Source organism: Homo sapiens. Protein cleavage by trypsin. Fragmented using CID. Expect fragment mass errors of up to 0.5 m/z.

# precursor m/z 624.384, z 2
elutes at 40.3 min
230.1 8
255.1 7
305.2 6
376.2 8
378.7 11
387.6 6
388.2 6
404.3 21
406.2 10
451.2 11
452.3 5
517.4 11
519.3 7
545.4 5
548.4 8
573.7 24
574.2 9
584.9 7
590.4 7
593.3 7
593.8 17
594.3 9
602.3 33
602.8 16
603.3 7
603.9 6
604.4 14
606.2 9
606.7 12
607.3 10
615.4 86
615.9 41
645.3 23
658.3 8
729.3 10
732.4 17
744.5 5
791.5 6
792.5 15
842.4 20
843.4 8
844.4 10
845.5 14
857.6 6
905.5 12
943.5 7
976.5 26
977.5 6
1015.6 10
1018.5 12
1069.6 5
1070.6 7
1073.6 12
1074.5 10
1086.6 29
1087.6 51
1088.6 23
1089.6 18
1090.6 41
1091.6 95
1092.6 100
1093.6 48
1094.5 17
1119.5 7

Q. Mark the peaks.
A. {"y6": 658.3, "y7": 729.3, "y8": 842.4, "b1": 406.2, "b2": 519.3, "b3": 590.4, "b5": 792.5, "b6": 905.5, "b7": 976.5, "b8": 1073.6, "y2-NH3": 255.1, "p-H2O++": 615.4, "y8 13C": 843.4, "b7 13C": 977.5}

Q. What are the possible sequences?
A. [TMTpro]-TLATTLAPR
Assignment confidence: 99%

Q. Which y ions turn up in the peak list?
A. y6, y7 and y8.